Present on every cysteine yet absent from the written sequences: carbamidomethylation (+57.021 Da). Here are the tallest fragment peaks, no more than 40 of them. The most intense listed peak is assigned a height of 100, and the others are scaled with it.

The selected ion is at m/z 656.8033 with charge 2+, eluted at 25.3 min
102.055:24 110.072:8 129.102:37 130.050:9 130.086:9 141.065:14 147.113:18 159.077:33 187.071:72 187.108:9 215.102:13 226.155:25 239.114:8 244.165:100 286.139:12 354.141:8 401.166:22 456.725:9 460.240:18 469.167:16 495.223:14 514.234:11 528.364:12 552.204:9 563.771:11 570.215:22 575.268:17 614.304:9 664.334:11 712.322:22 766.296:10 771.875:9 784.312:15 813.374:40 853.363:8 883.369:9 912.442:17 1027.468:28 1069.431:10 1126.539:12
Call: GEVDVTHDSEPK (0.99)
PTMs: none; Error: -1.7 ppm; Explained intensity: 81%; Bond coverage: 9 of 11; Taxon: Homo sapiens; Residues whose order the peaks leave open: G1-E2, S9-E10
Explained peaks: {"y1": 147.113, "y2": 244.165, "y4": 460.240, "y5": 575.268, "y6": 712.322, "y7": 813.374, "y8": 912.442, "y8(2+)": 456.725, "y9": 1027.468, "y9(2+)": 514.234, "y10": 1126.539, "y10(2+)": 563.771, "b2": 187.071, "b3": 286.139, "b4": 401.166, "b8": 853.363, "b10": 1069.431, "y1-H2O": 129.102, "y1-NH3": 130.086, "y2-H2O": 226.155, "a2": 159.077, "int VD-CO": 187.108, "int VD": 215.102, "int TH": 239.114, "int THD": 354.141, "int HDSE": 469.167, "imm. E": 102.055, "imm. H": 110.072}

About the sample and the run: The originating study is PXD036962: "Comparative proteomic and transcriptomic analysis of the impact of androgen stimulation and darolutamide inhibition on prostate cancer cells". Sampled organism(s): Homo sapiens. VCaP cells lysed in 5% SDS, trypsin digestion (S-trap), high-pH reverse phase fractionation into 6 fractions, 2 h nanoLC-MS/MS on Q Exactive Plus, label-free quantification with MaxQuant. Sample details: strain: VCaP; material: prostate cancer cell line. Peptides were produced with trypsin as the protease. Which instrument and fragmentation? Q Exactive Plus and HCD.